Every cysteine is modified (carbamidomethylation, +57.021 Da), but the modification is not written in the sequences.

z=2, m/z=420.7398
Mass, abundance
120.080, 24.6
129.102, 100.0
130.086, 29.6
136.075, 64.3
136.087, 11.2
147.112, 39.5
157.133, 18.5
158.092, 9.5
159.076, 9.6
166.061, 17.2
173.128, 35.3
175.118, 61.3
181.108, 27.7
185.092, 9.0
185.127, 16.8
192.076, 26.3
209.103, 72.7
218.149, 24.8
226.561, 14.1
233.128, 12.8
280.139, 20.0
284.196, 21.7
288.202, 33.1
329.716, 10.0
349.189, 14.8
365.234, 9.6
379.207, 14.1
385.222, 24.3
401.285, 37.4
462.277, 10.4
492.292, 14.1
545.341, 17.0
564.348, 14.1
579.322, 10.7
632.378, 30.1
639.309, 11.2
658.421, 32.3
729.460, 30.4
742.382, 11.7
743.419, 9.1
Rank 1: AHAVLMAK
Reliability: 0.99
Modified residues: none
Chemical formula: C37H65N11O9S
Error: -4.4 ppm
Explained intensity: 44%
Backbone bonds with an ion: 7 of 7
Protein match: Glucose-1-phosphate thymidylylransferase, long form (Ferpe_1869, H9UEH5)
Position in protein: 87-94
Precursor neutral mass: 839.465 Da
Peptide ends: one end was not made by the enzyme
Order taken from the database: none
Peaks accounted for: y1-H2O+ = 129.102; y1-NH3+ = 130.086; y1+ = 147.112; a2+ = 181.108; b2+ = 209.103; y2+ = 218.149; b3+ = 280.139; internal AVL = 284.196; y3+ = 349.189; b4+ = 379.207; y7++ = 385.222; y4+ = 462.277; b5+ = 492.292; y6+ = 632.378

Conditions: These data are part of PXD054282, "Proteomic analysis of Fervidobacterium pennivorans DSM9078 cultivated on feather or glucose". Organism: Fervidobacterium pennivorans DSM 9078. Sample details: strain: DSM 9078; genome: CP003260. Proteins were cut into peptides with trypsin. Which instrument? Orbitrap Exploris 480.